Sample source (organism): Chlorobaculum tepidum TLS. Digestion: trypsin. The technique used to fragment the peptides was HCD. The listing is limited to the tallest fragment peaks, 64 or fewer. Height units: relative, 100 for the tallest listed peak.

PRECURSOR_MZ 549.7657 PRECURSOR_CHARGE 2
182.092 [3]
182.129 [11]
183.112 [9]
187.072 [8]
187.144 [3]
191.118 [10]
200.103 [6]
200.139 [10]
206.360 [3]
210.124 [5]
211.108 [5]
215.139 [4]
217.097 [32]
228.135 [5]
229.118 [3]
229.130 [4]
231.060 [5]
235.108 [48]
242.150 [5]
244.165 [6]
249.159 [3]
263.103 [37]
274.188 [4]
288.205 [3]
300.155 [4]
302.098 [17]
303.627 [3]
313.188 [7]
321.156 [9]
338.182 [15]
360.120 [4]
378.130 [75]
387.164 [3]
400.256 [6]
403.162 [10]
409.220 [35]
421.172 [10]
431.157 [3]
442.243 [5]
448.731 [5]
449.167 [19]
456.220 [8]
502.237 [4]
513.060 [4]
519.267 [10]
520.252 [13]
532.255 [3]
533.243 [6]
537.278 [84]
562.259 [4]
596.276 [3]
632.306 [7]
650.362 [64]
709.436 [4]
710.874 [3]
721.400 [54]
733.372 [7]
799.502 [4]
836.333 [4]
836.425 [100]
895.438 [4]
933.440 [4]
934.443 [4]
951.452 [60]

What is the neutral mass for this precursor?
Evaluating 2 × (m/z − 1.00728) gives 1097.517 Da.

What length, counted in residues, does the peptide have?
9 amino acid residues.

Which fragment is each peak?
338.182: y2 +YR | 409.220: y3 +A | 537.278: y4 +Q | 650.362: y5 +I | 721.400: y6 +A | 836.425: y7 +D | 951.452: y8 +D | 263.103: b2 +FD | 378.130: b3 +D | 449.167: b4 +A | 321.156: y2-NH3 | 519.267: y4-H2O | 520.252: y4-NH3 | 933.440: y8-H2O | 360.120: b3-H2O | 431.157: b4-H2O | 235.108: a2 | 421.172: a4 | 187.072: int(DA) | 200.103: int(QA) | 231.060: int(DD) | 242.150: int(IQ) | 300.155: int(DAI) | 302.098: int(DDA) | 313.188: int(AIQ) | 934.443: y8-H2O iso1

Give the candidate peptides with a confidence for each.
FDDAIQAYR (firm)

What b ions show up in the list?
b2, b3 and b4.

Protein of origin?
TPR domain protein (CT1837, Q8KBF0), residues 28 to 36.

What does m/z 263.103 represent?
The identity of the m/z 263.103 peak is b2: the first 2 residues (FD), charge 1+.

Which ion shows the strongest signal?
m/z 836.425 is assigned as y7, that is, the last 7 residues (DAIQAYR), charge 1+.